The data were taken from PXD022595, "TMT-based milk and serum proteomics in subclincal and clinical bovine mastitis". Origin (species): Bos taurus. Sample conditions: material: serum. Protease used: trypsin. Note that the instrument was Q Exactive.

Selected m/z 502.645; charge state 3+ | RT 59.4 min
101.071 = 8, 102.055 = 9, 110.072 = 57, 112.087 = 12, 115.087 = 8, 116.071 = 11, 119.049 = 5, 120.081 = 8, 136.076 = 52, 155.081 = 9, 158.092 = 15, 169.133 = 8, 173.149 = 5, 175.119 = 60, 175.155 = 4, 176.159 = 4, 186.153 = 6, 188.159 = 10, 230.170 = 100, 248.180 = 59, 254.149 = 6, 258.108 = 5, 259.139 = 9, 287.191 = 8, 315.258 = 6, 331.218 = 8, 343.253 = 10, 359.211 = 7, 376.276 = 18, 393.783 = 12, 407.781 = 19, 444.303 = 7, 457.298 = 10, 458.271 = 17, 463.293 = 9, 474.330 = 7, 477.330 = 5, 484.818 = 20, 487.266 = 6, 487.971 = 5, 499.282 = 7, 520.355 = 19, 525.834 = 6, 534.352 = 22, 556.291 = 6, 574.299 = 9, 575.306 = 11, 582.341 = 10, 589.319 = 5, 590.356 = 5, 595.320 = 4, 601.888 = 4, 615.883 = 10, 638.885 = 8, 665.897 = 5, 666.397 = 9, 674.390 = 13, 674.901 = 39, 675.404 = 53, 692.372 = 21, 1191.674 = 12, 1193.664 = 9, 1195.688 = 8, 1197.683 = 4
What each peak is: {"y1 +R": 175.119, "y5": 595.320, "y6 +P": 692.372, "y8²⁺ +NK(+229.16)": 582.341, "b1 +(+229.16)-L": 343.253, "b2 +N": 457.298, "b3²⁺ +K(+229.16)": 407.781, "b5²⁺ +PG": 484.818, "b6²⁺ +V": 534.352, "b7²⁺ +Y": 615.883, "y1-NH3": 158.092, "y2-NH3": 259.139, "b6-NH3²⁺": 525.834, "a1": 315.258, "internal PGV": 254.149, "immonium R-NH3": 112.087, "immonium Y": 136.076, "intact tag": 230.170}
Interpretation: (+229.16)-LNK(+229.16)PGVYTR
Match probability: 99%
Formula: C63[13C]8H118N16[15N]2O17
Monoisotopic mass: 1504.9131 Da
Intensity explained: 41%
Protein match: Serine protease HGFAC (HGFAC, E1BCW0)
Neutral mass: 1504.913 Da